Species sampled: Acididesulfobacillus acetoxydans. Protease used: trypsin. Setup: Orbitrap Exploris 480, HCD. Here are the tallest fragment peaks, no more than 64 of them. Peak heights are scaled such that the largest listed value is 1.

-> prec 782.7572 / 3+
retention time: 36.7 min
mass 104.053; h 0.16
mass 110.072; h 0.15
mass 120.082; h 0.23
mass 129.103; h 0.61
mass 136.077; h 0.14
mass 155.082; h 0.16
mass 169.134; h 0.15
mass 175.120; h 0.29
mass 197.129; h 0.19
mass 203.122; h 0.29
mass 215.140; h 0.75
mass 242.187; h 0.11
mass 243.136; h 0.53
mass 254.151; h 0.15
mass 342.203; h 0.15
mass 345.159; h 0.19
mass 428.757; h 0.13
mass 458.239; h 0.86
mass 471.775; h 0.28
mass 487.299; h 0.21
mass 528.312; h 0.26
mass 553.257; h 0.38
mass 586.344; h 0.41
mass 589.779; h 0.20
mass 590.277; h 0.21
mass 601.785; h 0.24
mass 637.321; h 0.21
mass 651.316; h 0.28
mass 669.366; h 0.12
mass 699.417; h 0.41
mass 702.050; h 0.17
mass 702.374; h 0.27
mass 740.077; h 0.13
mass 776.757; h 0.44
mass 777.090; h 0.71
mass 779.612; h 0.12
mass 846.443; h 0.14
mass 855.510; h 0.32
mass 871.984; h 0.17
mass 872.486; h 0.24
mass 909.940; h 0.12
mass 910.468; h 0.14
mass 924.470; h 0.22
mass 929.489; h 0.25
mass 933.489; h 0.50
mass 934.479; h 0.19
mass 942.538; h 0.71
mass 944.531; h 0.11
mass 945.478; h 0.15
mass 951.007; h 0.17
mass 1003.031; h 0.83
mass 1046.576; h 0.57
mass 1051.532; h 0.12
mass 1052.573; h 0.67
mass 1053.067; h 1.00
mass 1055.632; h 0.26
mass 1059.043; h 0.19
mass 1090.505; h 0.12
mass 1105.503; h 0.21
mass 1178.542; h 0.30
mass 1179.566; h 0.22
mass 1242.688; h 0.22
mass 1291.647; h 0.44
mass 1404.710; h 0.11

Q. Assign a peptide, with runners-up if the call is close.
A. EIVFDSMREAIISGVLKPGER
Confidence: firm
Close rivals: none in contention

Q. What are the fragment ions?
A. 104.053 -> imm M, 120.082 -> imm F, 155.082 -> PG internal, 175.120 -> y1, 215.140 -> a2, 242.187 -> LK internal, 243.136 -> b2, 342.203 -> b3, 458.239 -> y4, 471.775 -> y9²⁺, 528.312 -> y10²⁺, 589.779 -> b10²⁺, 590.277 -> b10²⁺+i, 637.321 -> b11-H2O²⁺, 699.417 -> y6, 702.050 -> y19³⁺, 776.757 -> precursor-H2O³⁺, 777.090 -> precursor-NH3³⁺, 855.510 -> y8, 871.984 -> y16²⁺, 872.486 -> y16²⁺+i, 929.489 -> y17²⁺, 942.538 -> y9, 1003.031 -> y18²⁺, 1052.573 -> y19²⁺, 1053.067 -> y19²⁺+i, 1055.632 -> y10, 1090.505 -> b9-NH3, 1178.542 -> b10, 1291.647 -> b11, 1404.710 -> b12
Probable second peptide in the scan: MVNIAMHGHNPVLSEMVVAAAR, 3+, precursor 783.07. Ions: 345.159 -> b3, 487.299 -> y5, 933.489 -> y9, 1046.576 -> y10, 1105.503 -> b10, 1242.688 -> y12